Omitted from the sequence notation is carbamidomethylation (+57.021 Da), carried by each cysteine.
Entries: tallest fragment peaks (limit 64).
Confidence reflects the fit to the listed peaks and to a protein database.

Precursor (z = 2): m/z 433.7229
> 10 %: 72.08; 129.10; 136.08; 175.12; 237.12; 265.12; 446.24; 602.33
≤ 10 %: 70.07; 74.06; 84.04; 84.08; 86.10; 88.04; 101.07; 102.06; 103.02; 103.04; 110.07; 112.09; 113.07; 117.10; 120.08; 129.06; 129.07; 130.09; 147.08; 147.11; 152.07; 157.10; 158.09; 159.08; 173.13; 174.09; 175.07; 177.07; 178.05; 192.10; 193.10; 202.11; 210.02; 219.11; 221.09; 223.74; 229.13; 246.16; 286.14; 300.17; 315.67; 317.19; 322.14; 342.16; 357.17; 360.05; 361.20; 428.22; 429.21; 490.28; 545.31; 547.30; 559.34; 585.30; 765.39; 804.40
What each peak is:
m/z 72.08: imm. V
m/z 74.06: a(1)
m/z 84.04: imm. E-18
m/z 102.06: imm. E
m/z 112.09: imm. R-17
m/z 129.10: internal GV-28
m/z 136.08: imm. Y
m/z 157.10: internal GV
m/z 158.09: y(1)-17
m/z 175.12: y(1)
m/z 193.10: internal YG-28
m/z 221.09: internal YG
m/z 229.13: y(2)-17
m/z 237.12: a(2)
m/z 246.16: y(2)
m/z 265.12: b(2)
m/z 286.14: internal GVE
m/z 300.17: y(3)-17
m/z 317.19: y(3)
m/z 322.14: b(3)
m/z 357.17: internal GVEA
m/z 428.22: y(4)-18
m/z 429.21: y(4)-17
m/z 446.24: y(4)
m/z 545.31: y(5)
m/z 585.30: y(6)-17
m/z 602.33: y(6)
m/z 765.39: y(7)
Potential peptides: {"TYGVEAAR": 0.99}
Mods: none | Mass error: +2.2 ppm | Share of listed intensity explained: 78% | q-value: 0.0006 | Order not fixed by the main ion series: none

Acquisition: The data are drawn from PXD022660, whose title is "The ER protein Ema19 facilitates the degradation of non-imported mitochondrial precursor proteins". The study covers Chlamydomonas reinhardtii and Saccharomyces cerevisiae. Recorded for this sample: material: cell lysate; medium: full medium with 2% glucose; extract: GFP-Trap co-immunoprecipitation, on-bead tryptic digest. For digestion, trypsin was used. Spectrometer: Q Exactive HF. These are deconvoluted peaks, so an ion of higher charge, the precursor included, can appear at its 1+ m/z.